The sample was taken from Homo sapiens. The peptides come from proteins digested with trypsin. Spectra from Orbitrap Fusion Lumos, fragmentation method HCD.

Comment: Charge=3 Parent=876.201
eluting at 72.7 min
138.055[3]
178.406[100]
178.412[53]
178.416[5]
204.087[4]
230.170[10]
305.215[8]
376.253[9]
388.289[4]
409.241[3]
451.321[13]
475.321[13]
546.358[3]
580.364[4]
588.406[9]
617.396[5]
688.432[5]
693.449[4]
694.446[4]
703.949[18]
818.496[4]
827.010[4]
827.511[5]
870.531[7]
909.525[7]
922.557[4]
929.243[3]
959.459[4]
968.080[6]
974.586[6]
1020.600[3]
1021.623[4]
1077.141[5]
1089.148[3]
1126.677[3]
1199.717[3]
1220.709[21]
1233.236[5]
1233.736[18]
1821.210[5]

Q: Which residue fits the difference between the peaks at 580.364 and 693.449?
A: Subtraction gives 113.085, which matches the residue mass of leucine or isoleucine (L/I) (113.084).

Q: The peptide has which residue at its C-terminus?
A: Lysine, written K.

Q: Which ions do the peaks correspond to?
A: 305.215 intact tag, 376.253 b1, 451.321 y1, 475.321 b2, 580.364 y2, 588.406 b3, 693.449 y3, 703.949 b8 2+, 818.496 b5, 827.010 y9 2+, 827.511 y9 2+ isotope, 870.531 parent-NH3 3+, 909.525 y5, 974.586 b7, 1220.709 y8

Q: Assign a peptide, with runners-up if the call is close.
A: [+304.2071]-AVITEGVK[+304.2071]PTLSELEK[+304.2071], probability 99%

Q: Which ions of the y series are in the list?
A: y1, y2, y3, y5, y8 and y9.

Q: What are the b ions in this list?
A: b1, b2, b3, b5, b7 and b8.

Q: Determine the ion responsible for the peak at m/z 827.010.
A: Assignment for m/z 827.010: y9 2+, i.e. the last 9 residues (KPTLSELEK), charge 2+.

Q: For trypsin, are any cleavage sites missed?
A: Missed cleavages: none.